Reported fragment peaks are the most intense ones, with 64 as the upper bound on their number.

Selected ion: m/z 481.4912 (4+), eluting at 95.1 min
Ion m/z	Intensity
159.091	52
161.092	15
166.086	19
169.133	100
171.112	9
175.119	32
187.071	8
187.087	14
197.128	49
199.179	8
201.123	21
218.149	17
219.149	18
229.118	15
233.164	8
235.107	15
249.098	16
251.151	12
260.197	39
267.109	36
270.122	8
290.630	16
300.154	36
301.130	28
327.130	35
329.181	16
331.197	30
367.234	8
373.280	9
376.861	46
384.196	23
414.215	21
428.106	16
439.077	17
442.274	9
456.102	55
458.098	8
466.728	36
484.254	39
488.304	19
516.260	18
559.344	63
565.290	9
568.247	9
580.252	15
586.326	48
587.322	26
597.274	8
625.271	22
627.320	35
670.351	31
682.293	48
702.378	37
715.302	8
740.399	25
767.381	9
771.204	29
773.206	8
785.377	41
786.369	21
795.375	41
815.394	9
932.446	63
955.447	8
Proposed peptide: GGMEHLGLPVFN(+0.98)SVHEAK - 0.99
PTMs: deamidation on N12
Mass error: +0.0 ppm
Backbone bonds with an ion: 9 of 17
Species: Ruegeria pomeroyi
Residues whose order the peaks leave open: G1-L6, S13-V14, H15-E16, A17-K18
Fragment ions: 932.446 y8, 682.293 b7, 376.861 y10³⁺, 795.375 b8, 785.377 y7, 484.254 y4, 466.728 y8²⁺, 670.351 y6, 625.271 b6, 201.123 y2-NH3, 516.260 y9²⁺, 218.149 y2, 329.181 y3-H2O, 767.381 a8, 367.234 int GLPV

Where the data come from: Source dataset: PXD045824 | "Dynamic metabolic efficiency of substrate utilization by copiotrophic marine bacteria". Species listed for the study: Alteromonas macleodii and Ruegeria pomeroyi DSS-3. Recorded for this sample: strain: DSS-3; material: cells; medium: acetate. Proteins were subjected to digestion with trypsin. Data acquired on Orbitrap Fusion.